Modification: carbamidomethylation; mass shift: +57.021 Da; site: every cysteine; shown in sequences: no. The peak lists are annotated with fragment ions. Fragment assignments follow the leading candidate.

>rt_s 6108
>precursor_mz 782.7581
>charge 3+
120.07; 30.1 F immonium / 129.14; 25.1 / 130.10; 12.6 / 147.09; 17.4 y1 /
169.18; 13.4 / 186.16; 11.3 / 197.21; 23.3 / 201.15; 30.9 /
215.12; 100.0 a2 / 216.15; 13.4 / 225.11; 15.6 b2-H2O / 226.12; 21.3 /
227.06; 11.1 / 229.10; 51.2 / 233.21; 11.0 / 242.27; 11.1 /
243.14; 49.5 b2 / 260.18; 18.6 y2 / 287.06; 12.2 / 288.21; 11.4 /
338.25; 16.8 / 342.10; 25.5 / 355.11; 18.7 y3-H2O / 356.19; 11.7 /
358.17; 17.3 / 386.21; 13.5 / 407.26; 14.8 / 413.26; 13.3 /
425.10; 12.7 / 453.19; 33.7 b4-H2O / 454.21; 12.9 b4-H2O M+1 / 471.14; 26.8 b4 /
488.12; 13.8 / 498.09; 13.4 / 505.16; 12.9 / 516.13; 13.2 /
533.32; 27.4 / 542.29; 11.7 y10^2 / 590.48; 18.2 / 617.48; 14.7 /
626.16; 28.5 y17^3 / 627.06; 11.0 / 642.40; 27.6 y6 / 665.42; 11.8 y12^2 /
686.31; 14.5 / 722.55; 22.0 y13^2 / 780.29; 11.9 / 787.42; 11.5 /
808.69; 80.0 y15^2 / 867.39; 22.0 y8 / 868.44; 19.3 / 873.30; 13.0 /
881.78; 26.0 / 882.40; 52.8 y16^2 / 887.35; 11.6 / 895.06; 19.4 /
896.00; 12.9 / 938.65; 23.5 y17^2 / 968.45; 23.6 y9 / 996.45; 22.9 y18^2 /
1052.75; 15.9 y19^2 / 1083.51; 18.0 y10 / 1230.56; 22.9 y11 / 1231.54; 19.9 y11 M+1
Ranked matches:
1. EILDLFGDNVFDTPKPTALLK (0.99)
Modified residues: none; Theoretical neutral mass: 2345.2519 Da; Mass error: +0.3 ppm; Matched intensity: 53%; Cleavages seen: 14 of 20; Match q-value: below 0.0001; Neutral mass: 2345.252 Da

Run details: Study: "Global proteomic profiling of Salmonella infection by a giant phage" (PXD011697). The biological source of the sample is Salmonella phage SPN3US. Sample conditions: material: cells; medium: M9CA medium with glucose. Enzymatic digestion was performed using trypsin. The peptides were measured on Orbitrap Fusion Lumos. Fragment m/z values are accurate only to about 0.5.